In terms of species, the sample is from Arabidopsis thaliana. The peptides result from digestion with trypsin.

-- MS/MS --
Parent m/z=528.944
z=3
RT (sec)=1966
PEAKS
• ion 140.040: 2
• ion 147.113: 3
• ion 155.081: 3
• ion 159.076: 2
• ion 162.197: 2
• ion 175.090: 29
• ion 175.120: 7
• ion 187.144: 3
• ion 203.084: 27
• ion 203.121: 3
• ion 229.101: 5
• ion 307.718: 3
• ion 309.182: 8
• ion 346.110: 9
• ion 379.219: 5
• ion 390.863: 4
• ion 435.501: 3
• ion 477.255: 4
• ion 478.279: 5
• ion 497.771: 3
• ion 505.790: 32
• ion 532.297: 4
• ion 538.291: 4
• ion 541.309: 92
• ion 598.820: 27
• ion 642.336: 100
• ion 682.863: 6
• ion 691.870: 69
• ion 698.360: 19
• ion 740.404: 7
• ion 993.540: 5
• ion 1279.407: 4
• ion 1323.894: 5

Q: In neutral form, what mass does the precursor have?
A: Mass (neutral) 1583.810 Da, computed as (m/z − 1.00728) × 3.

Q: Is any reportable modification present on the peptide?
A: The answer is no.

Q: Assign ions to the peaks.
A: 175.120 (y(1) +R), 379.219 (y(6)^2+), 505.790 (y(9)^2+ +PGV), 541.309 (y(10)^2+ +A), 598.820 (y(11)^2+ +D), 642.336 (y(12)^2+ +S), 691.870 (y(13)^2+ +V), 203.084 (b(2) +AM), 740.404 (y(6)-NH3), 993.540 (y(9)-NH3), 532.297 (y(10)-H2O^2+), 682.863 (y(13)-H2O^2+), 175.090 (a(2)), 155.081 (int PG)

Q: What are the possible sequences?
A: AMVSDAPGVPLRSER
Match confidence: 0.99

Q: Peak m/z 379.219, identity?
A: You are looking at y(6)^2+ at m/z 379.219, which corresponds to the last 6 residues (PLRSER), charge 2+.

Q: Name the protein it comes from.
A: A_IG002N01.4 protein (A_IG002N01.4, O04604), residues 727 to 741 (not unique: other genes encoding it, 6).

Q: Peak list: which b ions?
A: b2.